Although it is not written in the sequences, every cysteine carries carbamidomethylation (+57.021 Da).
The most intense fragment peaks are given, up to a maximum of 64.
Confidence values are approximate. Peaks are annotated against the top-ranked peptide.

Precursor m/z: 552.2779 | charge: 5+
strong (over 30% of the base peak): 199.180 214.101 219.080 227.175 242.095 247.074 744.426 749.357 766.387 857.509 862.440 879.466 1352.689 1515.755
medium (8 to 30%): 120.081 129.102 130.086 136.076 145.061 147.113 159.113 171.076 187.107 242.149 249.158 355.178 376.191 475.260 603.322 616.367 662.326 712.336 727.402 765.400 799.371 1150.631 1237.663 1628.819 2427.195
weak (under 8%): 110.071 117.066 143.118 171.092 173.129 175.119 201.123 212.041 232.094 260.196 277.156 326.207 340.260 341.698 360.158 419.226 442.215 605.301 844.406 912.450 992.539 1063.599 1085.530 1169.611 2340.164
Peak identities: imm(H) 110.071; a(2) 117.066; imm(Y) 136.076; b(2) 145.061; y(1) 175.119; b(3) 232.094; y(6) 765.400; y(9) 1063.599; y(10) 1150.631; y(11) 1237.663; y(12) 1352.689; y(13) 1515.755; y(20) 2340.164; y(21) 2427.195
Leading candidate: SGSVSPTHYNVIYDSSGLKPDHIQR
Posterior probability: 99%
Modifications: none | Theoretical neutral mass: 2756.3518 Da | Matched intensity: 18% | Bonds covered: 11 of 24 | Neutral mass: 2756.353 Da | Residues whose order the peaks leave open: S1-G2, P6-I12, G17-K19, P20-Q24

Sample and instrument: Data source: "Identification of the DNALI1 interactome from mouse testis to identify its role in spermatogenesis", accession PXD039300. The sample derives from Mus musculus. Sample details: material: testis; genotype: Dnali1 knockout; treatment: anti-DNALI1 immunoprecipitation; extract: anti-DNALI1 immunoprecipitate; method: Orbitrap Fusion HCD DDA. The enzyme used for digestion was trypsin. These are deconvoluted peaks, so an ion of higher charge, the precursor included, can appear at its 1+ m/z.